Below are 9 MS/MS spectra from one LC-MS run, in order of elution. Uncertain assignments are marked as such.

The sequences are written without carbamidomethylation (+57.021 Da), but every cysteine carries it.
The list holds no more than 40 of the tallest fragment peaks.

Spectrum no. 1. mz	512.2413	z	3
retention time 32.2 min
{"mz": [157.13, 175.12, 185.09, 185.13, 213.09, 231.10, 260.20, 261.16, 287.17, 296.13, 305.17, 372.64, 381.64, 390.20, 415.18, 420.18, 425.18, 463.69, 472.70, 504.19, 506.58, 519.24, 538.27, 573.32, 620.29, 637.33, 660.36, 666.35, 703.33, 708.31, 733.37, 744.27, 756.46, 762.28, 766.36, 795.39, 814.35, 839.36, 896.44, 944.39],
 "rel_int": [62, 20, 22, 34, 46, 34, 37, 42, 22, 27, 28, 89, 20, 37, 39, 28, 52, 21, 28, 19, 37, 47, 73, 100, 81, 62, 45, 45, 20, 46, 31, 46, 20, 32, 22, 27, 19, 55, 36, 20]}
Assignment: EEHGHGDISPSELK (90%)
Molecular formula: C64H99N19O25; Precursor error: -2.5 ppm; Backbone bonds with an ion: 4 of 13; Protein's organism: Aquifex aeolicus; Order taken from the database: E1-D7, P10-E12, L13-K14
Peak identities: a(2) at 231.10; y(2) at 260.20; y(5)²⁺ at 287.17; b(7)-H2O²⁺ at 372.64; b(7)²⁺ at 381.64; b(9)-H2O²⁺ at 472.70; y(5) at 573.32; y(6) at 660.36; b(7)-H2O at 744.27; b(7) at 762.28; b(9)-H2O at 944.39

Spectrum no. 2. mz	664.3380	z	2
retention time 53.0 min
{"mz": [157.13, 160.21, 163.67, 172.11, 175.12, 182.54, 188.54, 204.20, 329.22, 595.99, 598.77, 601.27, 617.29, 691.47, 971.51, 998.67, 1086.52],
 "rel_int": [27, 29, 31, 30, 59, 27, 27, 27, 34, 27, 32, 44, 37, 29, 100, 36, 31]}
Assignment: unidentified

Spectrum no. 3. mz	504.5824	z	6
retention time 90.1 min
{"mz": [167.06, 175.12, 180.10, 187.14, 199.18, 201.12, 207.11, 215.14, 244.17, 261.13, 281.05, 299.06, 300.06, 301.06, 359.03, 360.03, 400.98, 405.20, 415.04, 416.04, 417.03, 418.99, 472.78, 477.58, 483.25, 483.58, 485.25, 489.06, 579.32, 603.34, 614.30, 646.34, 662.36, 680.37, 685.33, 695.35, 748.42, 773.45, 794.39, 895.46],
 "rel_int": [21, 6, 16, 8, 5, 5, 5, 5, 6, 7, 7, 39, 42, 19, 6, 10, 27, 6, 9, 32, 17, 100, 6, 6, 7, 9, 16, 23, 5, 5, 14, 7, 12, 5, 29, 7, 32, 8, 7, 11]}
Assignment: not identified

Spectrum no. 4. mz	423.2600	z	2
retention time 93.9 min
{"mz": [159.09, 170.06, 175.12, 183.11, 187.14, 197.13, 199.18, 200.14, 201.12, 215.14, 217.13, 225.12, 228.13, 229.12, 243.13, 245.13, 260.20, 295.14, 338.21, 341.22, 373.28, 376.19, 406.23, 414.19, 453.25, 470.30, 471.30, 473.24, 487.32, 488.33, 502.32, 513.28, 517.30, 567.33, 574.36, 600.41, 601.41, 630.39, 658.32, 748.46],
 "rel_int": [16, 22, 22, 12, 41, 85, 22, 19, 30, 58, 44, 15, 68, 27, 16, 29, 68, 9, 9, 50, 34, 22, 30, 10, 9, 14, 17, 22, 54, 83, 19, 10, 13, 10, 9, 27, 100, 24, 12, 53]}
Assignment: PFVEILK (75%)
Peak identities: a(2) at 217.13; b(2) at 245.13; y(2) at 260.20; y(3) at 373.28; internal FVE at 376.19; b(4) at 473.24; y(4) at 502.32; y(6) at 748.46

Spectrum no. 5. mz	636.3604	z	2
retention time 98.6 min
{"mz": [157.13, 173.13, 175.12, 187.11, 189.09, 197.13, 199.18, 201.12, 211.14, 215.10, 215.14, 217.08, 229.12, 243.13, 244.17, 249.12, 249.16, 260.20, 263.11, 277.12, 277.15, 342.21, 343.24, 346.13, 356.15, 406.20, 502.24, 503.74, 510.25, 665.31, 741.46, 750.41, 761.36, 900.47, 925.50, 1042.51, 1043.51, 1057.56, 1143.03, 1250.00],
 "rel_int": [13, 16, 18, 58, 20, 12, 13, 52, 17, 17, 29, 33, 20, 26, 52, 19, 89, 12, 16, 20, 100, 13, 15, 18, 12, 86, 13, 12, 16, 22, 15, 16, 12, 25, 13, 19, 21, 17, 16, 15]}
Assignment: unassigned

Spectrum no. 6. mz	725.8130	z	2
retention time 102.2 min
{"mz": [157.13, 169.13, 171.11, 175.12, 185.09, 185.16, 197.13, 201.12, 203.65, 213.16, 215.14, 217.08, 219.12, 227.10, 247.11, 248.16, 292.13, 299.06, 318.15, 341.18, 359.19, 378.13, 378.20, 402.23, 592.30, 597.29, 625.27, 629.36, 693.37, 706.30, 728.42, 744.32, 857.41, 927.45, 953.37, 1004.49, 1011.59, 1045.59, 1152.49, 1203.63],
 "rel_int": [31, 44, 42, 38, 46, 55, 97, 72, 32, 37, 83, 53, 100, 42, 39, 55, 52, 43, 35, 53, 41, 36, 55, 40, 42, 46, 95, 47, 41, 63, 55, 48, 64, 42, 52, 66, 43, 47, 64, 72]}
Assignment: unassigned

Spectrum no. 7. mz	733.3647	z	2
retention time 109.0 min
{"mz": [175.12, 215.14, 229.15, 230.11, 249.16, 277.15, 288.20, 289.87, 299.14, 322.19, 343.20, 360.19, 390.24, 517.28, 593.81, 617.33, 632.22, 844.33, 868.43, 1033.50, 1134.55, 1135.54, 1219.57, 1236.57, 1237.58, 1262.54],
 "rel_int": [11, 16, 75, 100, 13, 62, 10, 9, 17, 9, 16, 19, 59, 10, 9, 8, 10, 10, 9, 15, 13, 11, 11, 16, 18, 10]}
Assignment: unknown

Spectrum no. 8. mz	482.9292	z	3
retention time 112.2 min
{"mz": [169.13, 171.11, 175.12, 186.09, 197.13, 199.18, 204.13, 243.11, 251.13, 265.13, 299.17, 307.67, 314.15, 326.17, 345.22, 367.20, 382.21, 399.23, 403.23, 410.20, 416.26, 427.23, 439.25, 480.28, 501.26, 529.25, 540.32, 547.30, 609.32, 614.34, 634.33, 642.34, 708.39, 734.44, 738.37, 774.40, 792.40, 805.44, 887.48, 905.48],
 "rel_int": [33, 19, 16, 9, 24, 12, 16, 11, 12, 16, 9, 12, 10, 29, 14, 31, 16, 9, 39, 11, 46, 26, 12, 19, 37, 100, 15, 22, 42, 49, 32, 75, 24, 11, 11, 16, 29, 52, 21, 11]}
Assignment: unassigned
Some peaks fit a peptide that may have been co-isolated: LGANAILGTSMAVAR [z=3] - b(2) at 171.11; y(1) at 175.12; y(3) at 345.22; y(4) at 416.26; b(5) at 427.23; b(6) at 540.32; y(5) at 547.30; y(6) at 634.33; y(8) at 792.40

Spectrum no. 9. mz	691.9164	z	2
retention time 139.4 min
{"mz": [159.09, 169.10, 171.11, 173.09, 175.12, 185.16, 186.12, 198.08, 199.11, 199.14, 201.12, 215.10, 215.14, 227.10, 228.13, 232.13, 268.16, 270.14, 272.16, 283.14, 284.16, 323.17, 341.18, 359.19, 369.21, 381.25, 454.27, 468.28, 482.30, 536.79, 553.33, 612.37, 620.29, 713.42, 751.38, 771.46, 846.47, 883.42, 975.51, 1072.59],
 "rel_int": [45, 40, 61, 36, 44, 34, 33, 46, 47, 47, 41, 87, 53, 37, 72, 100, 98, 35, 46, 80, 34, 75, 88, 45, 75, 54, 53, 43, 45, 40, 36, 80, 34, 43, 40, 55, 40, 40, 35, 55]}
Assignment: no confident match

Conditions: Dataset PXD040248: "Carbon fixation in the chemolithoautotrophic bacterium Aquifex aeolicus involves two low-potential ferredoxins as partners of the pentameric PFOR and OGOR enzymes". In terms of species, the sample is from Aquifex aeolicus. The sample: strain: VF5; material: cells; medium: SME mineral medium with thiosulfate under H2/CO2; time: late exponential phase; extract: total protein extract (5% SDS), S-Trap digestion. Digestion enzyme: trypsin. The instrument was Q Exactive, and the fragmentation method was HCD.